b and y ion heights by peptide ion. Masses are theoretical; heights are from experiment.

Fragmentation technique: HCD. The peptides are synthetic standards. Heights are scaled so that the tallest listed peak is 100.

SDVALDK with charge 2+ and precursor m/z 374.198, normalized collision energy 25
(147.113, 14.0) y1+
(203.066, 52.0) b2+
(262.140, 35.0) y2+
(273.168, 8.0) y5++
(302.135, 13.0) b3+
(373.172, 3.0) b4+
(375.224, 34.0) y3+
(446.261, 93.0) y4+
(545.329, 100.0) y5+
(660.356, 28.0) y6+

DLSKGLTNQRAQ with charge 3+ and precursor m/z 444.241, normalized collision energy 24
(147.076, 5.0) y1+
(218.114, 2.0) y2+
(229.118, 14.0) b2+
(308.662, 3.0) y5++
(358.203, 1.0) b7++
(359.186, 3.0) y6++
(374.215, 7.0) y3+
(444.245, 9.0) b4+
(502.273, 11.0) y4+
(508.286, 3.0) y9++
(551.802, 100.0) y10++
(557.304, 4.0) b10++
(592.823, 3.0) b11++
(608.344, 2.0) y11++
(614.351, 6.0) b6+
(616.316, 11.0) y5+
(715.398, 2.0) b7+
(717.364, 3.0) y6+
(887.469, 4.0) y8+

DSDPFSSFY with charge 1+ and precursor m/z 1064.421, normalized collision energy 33
(182.081, 7.0) y1+
(203.066, 9.0) b2+
(318.093, 47.0) b3+
(329.150, 42.0) y2+
(415.146, 100.0) b4+
(416.182, 4.0) y3+
(503.214, 9.0) y4+
(562.214, 43.0) b5+
(649.246, 42.0) b6+
(650.282, 5.0) y5+
(736.278, 50.0) b7+
(747.335, 61.0) y6+
(862.362, 2.0) y7+
(883.347, 23.0) b8+

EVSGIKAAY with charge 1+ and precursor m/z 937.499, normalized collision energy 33
(182.081, 5.0) y1+
(229.118, 19.0) b2+
(253.118, 4.0) y2+
(316.150, 6.0) b3+
(324.155, 3.0) y3+
(373.172, 82.0) b4+
(452.250, 100.0) y4+
(486.256, 46.0) b5+
(565.334, 7.0) y5+
(614.351, 11.0) b6+
(622.356, 8.0) y6+
(685.388, 92.0) b7+
(709.388, 15.0) y7+
(756.425, 49.0) b8+

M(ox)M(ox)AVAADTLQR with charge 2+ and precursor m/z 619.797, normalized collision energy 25
(175.119, 5.0) y1+
(295.078, 43.0) b2+
(303.178, 4.0) y2+
(366.115, 33.0) b3+
(416.262, 2.0) y3+
(465.184, 34.0) b4+
(517.309, 13.0) y4+
(536.221, 9.0) b5+
(546.279, 2.0) y10++
(607.258, 3.0) b6+
(632.336, 17.0) y5+
(703.373, 33.0) y6+
(722.285, 3.0) b7+
(774.410, 100.0) y7+
(873.479, 51.0) y8+
(944.516, 54.0) y9+
(1091.551, 3.0) y10+

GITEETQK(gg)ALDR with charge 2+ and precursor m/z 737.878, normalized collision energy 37
(171.113, 41.0) b2+
(175.119, 88.0) y1+
(272.160, 22.0) b3+
(290.146, 31.0) y2+
(401.203, 5.0) b4+
(403.230, 34.0) y3+
(474.267, 82.0) y4+
(530.246, 2.0) b5+
(631.293, 2.0) b6+
(709.368, 3.0) y11++
(716.405, 63.0) y5+
(844.464, 48.0) y6+
(945.511, 100.0) y7+
(1074.554, 76.0) y8+
(1203.596, 45.0) y9+
(1304.644, 44.0) y10+

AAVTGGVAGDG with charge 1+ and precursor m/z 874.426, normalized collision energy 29
(143.081, 2.0) b2+
(191.066, 4.0) y2+
(242.150, 12.0) b3+
(248.088, 6.0) y3+
(319.125, 27.0) y4+
(343.198, 21.0) b4+
(400.219, 7.0) b5+
(418.193, 12.0) y5+
(457.241, 100.0) b6+
(475.215, 13.0) y6+
(532.236, 26.0) y7+
(556.309, 89.0) b7+
(627.346, 40.0) b8+
(633.284, 38.0) y8+
(684.367, 13.0) b9+
(732.352, 9.0) y9+
(799.394, 15.0) b10+

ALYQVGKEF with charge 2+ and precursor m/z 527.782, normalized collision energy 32
(166.086, 32.2) y1+
(185.128, 62.2) b2+
(295.129, 10.0) y2+
(348.192, 16.7) b3+
(354.190, 2.2) y6++
(423.224, 30.0) y3+
(435.721, 11.1) y7++
(476.250, 12.2) b4+
(480.245, 93.3) y4+
(575.319, 6.7) b5+
(579.314, 100.0) y5+
(632.340, 1.1) b6+
(707.372, 25.6) y6+
(760.435, 1.1) b7+
(870.436, 41.1) y7+
(889.478, 11.1) b8+
(983.520, 2.2) y8+

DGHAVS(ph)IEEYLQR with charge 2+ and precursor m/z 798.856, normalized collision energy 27
(175.119, 24.0) y1+
(303.178, 13.0) y2+
(310.115, 87.0) b3+
(381.152, 100.0) b4+
(416.262, 18.0) y3+
(480.220, 79.0) b5+
(579.325, 25.0) y4+
(708.367, 34.0) y5+
(712.832, 50.0) y11++
(741.343, 94.0) y12++
(837.410, 57.0) y6+
(950.494, 23.0) y7+
(1117.493, 63.0) y8+
(1216.561, 25.0) y9+
(1287.598, 29.0) y10+